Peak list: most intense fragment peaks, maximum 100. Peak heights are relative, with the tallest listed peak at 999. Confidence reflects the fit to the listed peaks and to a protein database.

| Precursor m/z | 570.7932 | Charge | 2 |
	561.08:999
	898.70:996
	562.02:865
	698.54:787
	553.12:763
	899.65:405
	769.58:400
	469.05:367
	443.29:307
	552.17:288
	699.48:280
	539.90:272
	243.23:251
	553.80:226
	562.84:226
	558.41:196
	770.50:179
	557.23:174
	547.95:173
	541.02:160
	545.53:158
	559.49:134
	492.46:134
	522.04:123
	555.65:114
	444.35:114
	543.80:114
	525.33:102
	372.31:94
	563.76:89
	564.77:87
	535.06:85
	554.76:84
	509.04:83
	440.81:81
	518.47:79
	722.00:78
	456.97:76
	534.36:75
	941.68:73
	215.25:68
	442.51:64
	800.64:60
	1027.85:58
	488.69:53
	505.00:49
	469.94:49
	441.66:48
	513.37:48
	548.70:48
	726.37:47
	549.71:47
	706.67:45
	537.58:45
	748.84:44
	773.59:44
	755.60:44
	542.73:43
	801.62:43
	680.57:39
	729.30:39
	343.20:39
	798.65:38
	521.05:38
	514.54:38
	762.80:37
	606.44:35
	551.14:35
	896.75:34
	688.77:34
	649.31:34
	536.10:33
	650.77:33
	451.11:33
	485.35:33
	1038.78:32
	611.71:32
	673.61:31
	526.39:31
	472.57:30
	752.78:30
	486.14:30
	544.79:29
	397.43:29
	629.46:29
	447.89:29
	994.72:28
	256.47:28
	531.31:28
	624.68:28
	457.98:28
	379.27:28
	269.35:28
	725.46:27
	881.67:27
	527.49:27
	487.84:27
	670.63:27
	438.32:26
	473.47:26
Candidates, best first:
1. LEEAPEEPVK (0.99)
Monoisotopic mass: 1139.5710 Da
Precursor mass error: +0.7 ppm
Backbone bonds with an ion: 5 of 9
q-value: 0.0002
Order taken from the database: L1-E2, P5-E7, P8-V9
Peak identities: y3 343.20; y6 698.54; y7 769.58; y8 898.70; b2 243.23; b3 372.31; b4 443.29; b9 994.72; y6-H2O 680.57; a2 215.25; b4 13C 444.35; y6 13C 699.48; y7 13C 770.50; y8 13C 899.65

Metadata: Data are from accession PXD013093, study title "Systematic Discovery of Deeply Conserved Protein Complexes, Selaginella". Biological source: Selaginella moellendorffii. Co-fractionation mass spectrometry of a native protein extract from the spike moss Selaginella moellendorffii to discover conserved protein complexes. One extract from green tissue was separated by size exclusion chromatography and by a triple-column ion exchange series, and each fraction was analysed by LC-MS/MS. Sample conditions: run type: fraction series; material: green tissue; extract: native protein extract, size exclusion chromatography; fraction: SEC fraction 03. Proteins were subjected to digestion with trypsin. The instrument used was Orbitrap Fusion Lumos. Expect fragment mass errors of up to 0.5 m/z.